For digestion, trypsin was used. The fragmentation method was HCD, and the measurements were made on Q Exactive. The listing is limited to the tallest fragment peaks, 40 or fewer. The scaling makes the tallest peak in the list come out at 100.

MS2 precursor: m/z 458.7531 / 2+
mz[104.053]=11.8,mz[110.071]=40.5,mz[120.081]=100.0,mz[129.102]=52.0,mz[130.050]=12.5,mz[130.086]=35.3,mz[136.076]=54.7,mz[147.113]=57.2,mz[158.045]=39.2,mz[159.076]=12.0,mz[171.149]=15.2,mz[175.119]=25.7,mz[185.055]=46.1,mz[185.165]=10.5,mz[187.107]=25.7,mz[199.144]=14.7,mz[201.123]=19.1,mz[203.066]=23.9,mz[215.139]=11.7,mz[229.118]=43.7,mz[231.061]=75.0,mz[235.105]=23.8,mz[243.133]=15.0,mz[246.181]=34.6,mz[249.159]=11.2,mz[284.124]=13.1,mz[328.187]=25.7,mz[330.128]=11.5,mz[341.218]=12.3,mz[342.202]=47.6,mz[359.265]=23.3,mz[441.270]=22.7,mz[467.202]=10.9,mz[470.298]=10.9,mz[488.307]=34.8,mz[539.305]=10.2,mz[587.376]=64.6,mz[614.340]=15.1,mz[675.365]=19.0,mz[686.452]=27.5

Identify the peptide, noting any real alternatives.
N[Deamidated]DVVELVK
Reliability: firm, 98%

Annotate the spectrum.
* 231.06 = b2
* 587.38 = y5
* 147.11 = y1
* 129.10 = y1-H2O
* 342.20 = int(VEL)
* 130.09 = y1-NH3
* 488.31 = y4
* 246.18 = y2
* 328.19 = int(VVE)
* 203.07 = a2
* 359.27 = y3
* 441.27 = int(VVEL)
* 330.13 = b3
* 470.30 = y4-H2O